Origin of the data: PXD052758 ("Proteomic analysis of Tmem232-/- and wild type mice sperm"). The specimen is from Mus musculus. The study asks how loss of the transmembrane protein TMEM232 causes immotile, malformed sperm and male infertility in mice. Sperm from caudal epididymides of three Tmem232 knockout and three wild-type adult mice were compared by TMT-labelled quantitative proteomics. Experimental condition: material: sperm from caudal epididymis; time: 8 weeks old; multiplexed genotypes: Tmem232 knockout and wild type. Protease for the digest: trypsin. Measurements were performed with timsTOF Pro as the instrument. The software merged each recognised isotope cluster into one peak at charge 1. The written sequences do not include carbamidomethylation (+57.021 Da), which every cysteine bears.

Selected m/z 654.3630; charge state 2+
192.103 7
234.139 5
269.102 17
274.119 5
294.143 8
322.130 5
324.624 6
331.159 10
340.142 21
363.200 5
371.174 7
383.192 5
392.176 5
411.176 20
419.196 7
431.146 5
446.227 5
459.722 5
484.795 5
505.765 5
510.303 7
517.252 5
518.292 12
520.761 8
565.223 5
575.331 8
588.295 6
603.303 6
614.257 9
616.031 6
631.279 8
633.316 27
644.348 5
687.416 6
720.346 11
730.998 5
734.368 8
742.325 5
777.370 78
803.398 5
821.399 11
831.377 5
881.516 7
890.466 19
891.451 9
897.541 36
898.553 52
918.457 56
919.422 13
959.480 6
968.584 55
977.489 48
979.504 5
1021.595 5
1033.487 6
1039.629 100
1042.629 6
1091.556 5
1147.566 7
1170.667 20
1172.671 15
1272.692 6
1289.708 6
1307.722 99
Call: HMAAPLIGQLTR
Conf.: 0.90
Not ruled out: none
Formula: C57H98N18O15S | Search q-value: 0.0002 | Protein: Laminin subunit alpha-2 (Lama2, Q60675) | Species: Mus musculus | Observed mass: 1306.711 Da | Residues the ladder does not order: P5-L6, I7-R12
Peak annotations:
192.103 7 n/a
234.139 5 n/a
269.102 17 b2
274.119 5 int(MAA)
294.143 8 n/a
322.130 5 b3-H2O
324.624 6 n/a
331.159 10 n/a
340.142 21 b3
363.200 5 n/a
371.174 7 int(MAAP)
383.192 5 n/a
392.176 5 n/a
411.176 20 b4
419.196 7 n/a
431.146 5 n/a
446.227 5 n/a
459.722 5 n/a
484.795 5 y9++
505.765 5 n/a
510.303 7 n/a
517.252 5 n/a
518.292 12 n/a
520.761 8 n/a
565.223 5 n/a
575.331 8 n/a
588.295 6 n/a
603.303 6 b6-H2O
614.257 9 n/a
616.031 6 n/a
631.279 8 n/a
633.316 27 n/a
644.348 5 n/a
687.416 6 y6
720.346 11 n/a
730.998 5 n/a
734.368 8 n/a
742.325 5 n/a
777.370 78 n/a
803.398 5 n/a
821.399 11 n/a
831.377 5 n/a
881.516 7 n/a
890.466 19 n/a
891.451 9 n/a
897.541 36 y8
898.553 52 n/a
918.457 56 n/a
919.422 13 n/a
959.480 6 n/a
968.584 55 y9
977.489 48 n/a
979.504 5 n/a
1021.595 5 y10-H2O
1033.487 6 n/a
1039.629 100 y10
1042.629 6 n/a
1091.556 5 n/a
1147.566 7 n/a
1170.667 20 y11
1172.671 15 n/a
1272.692 6 n/a
1289.708 6 n/a
1307.722 99 p